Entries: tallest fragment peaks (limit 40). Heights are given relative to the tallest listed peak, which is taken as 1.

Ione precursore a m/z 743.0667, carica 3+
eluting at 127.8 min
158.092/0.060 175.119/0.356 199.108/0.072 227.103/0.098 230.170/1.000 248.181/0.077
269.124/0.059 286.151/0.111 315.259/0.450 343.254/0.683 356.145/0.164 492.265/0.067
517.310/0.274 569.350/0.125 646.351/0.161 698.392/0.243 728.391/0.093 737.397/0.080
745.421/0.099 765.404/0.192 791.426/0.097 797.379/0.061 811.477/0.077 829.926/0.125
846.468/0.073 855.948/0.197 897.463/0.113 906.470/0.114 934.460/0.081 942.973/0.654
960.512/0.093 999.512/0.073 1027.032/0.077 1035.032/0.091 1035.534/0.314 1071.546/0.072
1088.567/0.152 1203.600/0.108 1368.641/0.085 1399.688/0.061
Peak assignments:
m/z 175.12: y_1
m/z 517.31: y_4
m/z 646.35: y_5
m/z 745.42: y_6
m/z 846.47: y_7
m/z 960.51: y_8
m/z 1088.57: y_9
m/z 1203.60: y_10
m/z 765.40: y_13++
m/z 829.93: y_14++
m/z 942.97: y_16++
m/z 343.25: b_1
m/z 569.35: b_3
m/z 698.39: b_4
m/z 811.48: b_5
m/z 791.43: b_12++
m/z 855.95: b_13++
m/z 906.47: b_14++
m/z 1027.03: b_16++
m/z 158.09: y_1-NH3
m/z 286.15: y_2-NH3
m/z 728.39: y_6-NH3
m/z 1071.55: y_9-NH3
m/z 1399.69: y_12-NH3
m/z 934.46: y_16-NH3++
m/z 897.46: b_14-H2O++
m/z 315.26: a_1
m/z 737.40: parent-NH3+++
m/z 199.11: internal PE-CO
m/z 227.10: internal PE
m/z 356.15: internal PEE
m/z 230.17: cleaved tag
First choice: [TMT6plex]-LPEELGRDQNTVETLQR 99%
Precursor mass error: -1.1 ppm
Matched intensity: 88%
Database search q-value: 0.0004
Source protein: Spectrin beta chain, non-erythrocytic 1 (SPTBN1, Q01082)
Precursor neutral mass: 2226.178 Da

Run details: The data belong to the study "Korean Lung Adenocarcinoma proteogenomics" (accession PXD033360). Species sampled: Homo sapiens. Digestion was done with trypsin. Instrument: Q Exactive, HCD.